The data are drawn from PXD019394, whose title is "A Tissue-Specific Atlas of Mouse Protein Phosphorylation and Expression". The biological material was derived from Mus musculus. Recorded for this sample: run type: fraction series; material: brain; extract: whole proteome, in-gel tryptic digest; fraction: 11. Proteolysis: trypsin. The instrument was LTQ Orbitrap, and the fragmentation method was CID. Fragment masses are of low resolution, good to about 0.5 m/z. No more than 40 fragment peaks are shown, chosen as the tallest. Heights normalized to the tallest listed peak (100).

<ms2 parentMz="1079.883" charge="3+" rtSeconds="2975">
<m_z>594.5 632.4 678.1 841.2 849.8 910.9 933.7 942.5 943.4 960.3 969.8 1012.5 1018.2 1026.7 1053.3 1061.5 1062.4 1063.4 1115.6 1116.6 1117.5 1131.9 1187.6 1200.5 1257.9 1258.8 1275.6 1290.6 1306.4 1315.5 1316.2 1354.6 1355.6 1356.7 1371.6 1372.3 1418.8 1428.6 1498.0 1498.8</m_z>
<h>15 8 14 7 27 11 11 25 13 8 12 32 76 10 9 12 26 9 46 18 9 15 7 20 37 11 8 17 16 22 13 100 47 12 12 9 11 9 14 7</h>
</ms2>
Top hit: ADPVLLN(deam)N(deam)HSNLKPAPTVPAAPSSPDATSEPK (confidence 50%); or ADPVLLNN(deam)HSN(deam)LKPAPTVPAAPSSPDATSEPK (confidence 20%); or ADPVLLN(deam)NHSN(deam)LKPAPTVPAAPSSPDATSEPK (confidence 15%)
These differ only in where the modification sits.
Protein match: Cell cycle exit and neuronal differentiation protein 1 (Cend1, Q9JKC6) | Location: 67-98 | Protein's organism: Mus musculus | Observed mass: 3236.627 Da
Matched peaks, taking the likeliest candidate: 632.4 -> y6, 678.1 -> y14^2, 910.9 -> y19^2, 933.7 -> b18-H2O^2, 942.5 -> b18^2, 1026.7 -> b20^2, 1053.3 -> b21-H2O^2, 1062.4 -> b21^2, 1115.6 -> y11, 1116.6 -> y11 iso1, 1131.9 -> y23^2, 1200.5 -> y24^2, 1257.9 -> y25^2, 1290.6 -> b12, 1315.5 -> y26^2, 1354.6 -> y14, 1355.6 -> y14 iso1, 1371.6 -> y27^2, 1418.8 -> b13, 1428.6 -> y28^2, 1498.0 -> b30^2